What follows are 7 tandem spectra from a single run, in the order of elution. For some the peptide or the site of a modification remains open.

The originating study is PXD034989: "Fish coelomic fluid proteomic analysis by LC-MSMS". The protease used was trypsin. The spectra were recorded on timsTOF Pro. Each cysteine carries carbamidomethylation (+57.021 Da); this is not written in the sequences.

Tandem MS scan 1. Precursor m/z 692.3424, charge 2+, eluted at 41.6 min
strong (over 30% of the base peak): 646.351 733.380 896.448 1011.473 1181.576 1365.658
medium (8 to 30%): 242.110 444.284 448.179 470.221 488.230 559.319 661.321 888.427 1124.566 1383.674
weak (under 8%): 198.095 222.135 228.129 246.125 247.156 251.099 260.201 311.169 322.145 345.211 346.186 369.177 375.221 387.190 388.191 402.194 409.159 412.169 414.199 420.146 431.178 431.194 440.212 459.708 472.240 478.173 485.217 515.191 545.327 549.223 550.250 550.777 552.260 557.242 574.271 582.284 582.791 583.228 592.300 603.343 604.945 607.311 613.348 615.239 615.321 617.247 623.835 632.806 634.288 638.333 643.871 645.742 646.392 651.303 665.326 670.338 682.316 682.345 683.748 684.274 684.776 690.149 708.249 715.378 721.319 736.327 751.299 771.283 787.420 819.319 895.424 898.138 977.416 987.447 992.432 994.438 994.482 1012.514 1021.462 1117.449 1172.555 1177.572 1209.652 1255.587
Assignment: TTGLDYSSDVVAR (99%)
Peak annotations: 242.110: b3-H2O, 387.190: int(TGLD), 440.212: y8-NH3++, 470.221: b5-H2O, 488.230: b5, 559.319: y5, 582.284: y11-H2O++, 582.791: y11-H2O++ isotope, 632.806: y12-H2O++, 646.351: y6, 651.303: b6, 715.378: y7-H2O, 733.380: y7, 896.448: y8, 994.438: y9-NH3, 1011.473: y9, 1124.566: y10, 1181.576: y11, 1383.674: p

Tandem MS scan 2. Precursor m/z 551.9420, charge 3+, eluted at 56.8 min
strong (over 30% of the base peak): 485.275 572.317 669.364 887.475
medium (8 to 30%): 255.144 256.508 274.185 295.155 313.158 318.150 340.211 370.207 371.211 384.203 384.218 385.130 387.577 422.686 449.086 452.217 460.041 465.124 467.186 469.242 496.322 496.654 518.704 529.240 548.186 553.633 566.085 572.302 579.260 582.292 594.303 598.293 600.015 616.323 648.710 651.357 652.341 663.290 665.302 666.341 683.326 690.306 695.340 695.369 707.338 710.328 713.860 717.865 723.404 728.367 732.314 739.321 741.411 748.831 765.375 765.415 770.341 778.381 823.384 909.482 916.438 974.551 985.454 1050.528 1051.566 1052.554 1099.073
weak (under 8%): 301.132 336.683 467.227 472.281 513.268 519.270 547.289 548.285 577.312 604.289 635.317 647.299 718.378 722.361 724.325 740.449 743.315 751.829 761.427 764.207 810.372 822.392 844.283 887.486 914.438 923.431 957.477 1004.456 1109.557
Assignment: GYFVHYFAPSNVPR (90%)
Peak annotations: 255.144: y2-NH3, 384.203: int(FVH), 467.227: b4, 485.275: y4, 572.317: y5, 594.303: y10++, 604.289: b5, 635.317: y11-NH3++, 651.357: y6-H2O, 652.341: y6-NH3, 669.364: y6, 683.326: b12-NH3++, 887.475: y8, 985.454: b8, 1050.528: y9

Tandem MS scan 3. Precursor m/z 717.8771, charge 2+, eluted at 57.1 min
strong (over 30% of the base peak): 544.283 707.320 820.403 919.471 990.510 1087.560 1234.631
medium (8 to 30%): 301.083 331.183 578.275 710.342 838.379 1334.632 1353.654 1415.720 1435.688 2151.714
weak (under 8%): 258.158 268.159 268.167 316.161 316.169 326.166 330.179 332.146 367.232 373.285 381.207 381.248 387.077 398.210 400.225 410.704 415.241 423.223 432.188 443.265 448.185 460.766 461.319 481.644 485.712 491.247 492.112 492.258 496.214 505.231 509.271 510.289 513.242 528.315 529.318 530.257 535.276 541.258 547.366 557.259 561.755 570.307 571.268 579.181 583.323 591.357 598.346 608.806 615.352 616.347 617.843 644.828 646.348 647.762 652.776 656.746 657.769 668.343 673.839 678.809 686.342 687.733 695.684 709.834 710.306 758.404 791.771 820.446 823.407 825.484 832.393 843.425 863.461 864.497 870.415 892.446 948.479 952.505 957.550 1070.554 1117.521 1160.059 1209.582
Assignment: VTFPAVIESGSEAK (99%)
Peak annotations: 268.167: int(PAV), 330.179: b3-H2O, 381.248: int(PAVI), 410.704: y8++, 491.247: y5, 510.289: int(PAVIE), 535.276: y11-H2O++, 544.283: y11++, 578.275: y6, 615.352: b6, 668.343: y13++, 707.320: y7, 820.403: y8, 919.471: y9, 990.510: y10, 1070.554: b11-H2O, 1087.560: y11, 1234.631: y12

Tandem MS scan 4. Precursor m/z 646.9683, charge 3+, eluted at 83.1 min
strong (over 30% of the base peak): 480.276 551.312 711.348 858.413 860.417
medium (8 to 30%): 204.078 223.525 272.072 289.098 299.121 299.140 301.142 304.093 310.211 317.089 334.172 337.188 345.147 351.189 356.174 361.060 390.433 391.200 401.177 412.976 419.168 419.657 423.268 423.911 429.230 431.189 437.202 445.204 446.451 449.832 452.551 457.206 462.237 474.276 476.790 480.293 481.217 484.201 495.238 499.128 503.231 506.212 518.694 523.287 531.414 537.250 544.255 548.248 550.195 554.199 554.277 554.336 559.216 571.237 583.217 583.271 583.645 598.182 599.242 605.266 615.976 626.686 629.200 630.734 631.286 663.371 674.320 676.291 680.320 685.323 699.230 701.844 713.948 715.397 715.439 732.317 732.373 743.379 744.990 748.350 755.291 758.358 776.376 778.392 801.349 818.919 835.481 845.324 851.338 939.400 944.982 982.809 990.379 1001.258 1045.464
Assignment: VYSSLLDDGMFCAGYLK (99%)
Peak annotations: 289.098: int(CAG), 304.093: int(DGM), 334.172: int(GYL), 356.174: y6++, 423.268: y3, 429.230: int(SLLD), 437.202: b4, 480.276: y4, 495.238: y8++, 551.312: y5, 663.371: b6, 711.348: y6, 778.392: b7, 858.413: y7

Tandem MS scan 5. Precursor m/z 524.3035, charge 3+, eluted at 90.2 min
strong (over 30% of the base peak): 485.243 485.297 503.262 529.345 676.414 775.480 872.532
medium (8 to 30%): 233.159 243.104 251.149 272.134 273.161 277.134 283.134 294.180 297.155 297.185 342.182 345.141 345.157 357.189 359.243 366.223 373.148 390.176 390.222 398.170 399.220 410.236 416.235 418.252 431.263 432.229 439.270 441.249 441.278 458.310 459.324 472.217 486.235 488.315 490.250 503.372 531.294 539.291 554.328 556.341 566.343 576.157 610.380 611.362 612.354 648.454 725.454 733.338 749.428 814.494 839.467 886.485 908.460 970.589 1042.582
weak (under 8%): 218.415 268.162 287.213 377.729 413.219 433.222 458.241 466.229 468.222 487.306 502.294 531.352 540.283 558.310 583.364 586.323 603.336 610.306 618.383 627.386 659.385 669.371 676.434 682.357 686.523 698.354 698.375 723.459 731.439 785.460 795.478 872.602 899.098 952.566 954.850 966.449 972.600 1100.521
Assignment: FLGNAVPPVFAVIAR (45%); or FIGNAVPPVFAVIAR (45%)
Leucine and isoleucine cannot be told apart here.
Peak annotations for the leading candidate: 294.180: int(VPP), 359.243: y3, 431.263: int(FAVI), 432.229: b4, 441.249: int(PPVF), 441.278: y4-NH3, 458.310: y4, 485.243: b5-H2O, 485.297: y9++, 486.235: b5-NH3, 503.262: b5, 529.345: y5, 627.386: int(PVFAVI), 659.385: y6-NH3, 676.414: y6, 682.357: b7-NH3, 775.480: y7, 872.532: y8, 952.566: y9-NH3, 1042.582: b10

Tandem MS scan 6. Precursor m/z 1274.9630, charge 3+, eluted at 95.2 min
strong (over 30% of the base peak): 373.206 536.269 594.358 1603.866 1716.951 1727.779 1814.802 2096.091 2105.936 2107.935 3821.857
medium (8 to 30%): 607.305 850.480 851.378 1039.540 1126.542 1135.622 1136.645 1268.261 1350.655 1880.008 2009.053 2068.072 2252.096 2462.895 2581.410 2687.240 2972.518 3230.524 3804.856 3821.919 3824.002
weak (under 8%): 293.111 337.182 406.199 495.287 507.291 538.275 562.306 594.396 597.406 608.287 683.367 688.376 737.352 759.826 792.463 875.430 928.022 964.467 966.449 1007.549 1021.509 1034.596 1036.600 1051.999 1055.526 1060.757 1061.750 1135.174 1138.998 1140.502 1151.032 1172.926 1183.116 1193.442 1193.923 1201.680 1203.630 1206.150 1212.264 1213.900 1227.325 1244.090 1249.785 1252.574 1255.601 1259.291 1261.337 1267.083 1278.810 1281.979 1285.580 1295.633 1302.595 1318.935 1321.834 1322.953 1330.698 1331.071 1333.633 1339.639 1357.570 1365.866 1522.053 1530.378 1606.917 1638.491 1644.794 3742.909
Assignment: NPLGLVPTLETPSGQVIYESPITCEYLDEAYPEK (85%)
Peak annotations: 293.111: int(YE), 373.206: y3, 406.199: int(IYE), 495.287: b5, 536.269: y4, 594.358: b6, 607.305: y5, 792.463: b8, 851.378: y7, 964.467: y8, 1034.596: b10, 1135.622: b11, 1151.032: y19-H2O++, 1252.574: y21++, 1603.866: b16, 1716.951: b17, 1727.779: y14, 1814.802: y15, 1880.008: b18, 2009.053: b19, 2096.091: b20, 2972.518: b27

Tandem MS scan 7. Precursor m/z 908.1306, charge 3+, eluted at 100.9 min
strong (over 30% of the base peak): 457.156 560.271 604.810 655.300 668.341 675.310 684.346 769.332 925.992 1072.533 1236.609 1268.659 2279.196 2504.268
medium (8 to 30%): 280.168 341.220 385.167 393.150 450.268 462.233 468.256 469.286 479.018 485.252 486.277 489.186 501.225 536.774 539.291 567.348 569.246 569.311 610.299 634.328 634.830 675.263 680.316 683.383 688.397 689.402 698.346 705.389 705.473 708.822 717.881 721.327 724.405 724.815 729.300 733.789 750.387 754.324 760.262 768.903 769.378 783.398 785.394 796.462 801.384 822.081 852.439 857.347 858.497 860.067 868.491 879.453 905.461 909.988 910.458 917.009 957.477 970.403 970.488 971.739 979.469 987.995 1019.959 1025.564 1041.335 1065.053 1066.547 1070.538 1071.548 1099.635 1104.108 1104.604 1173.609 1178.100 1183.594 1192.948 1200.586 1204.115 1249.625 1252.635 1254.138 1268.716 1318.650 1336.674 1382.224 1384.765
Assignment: AFPEDDVVNPISAVVVTWVDVASHR (90%)
Peak annotations: 485.252: y8++, 569.311: y5, 634.830: y11++, 675.263: b6, 684.346: y6, 783.398: y7, 868.491: y16++, 970.403: b9-NH3, 1070.538: y9, 1204.115: y22++, 1252.635: y23++, 1268.659: y11, 2504.268: y23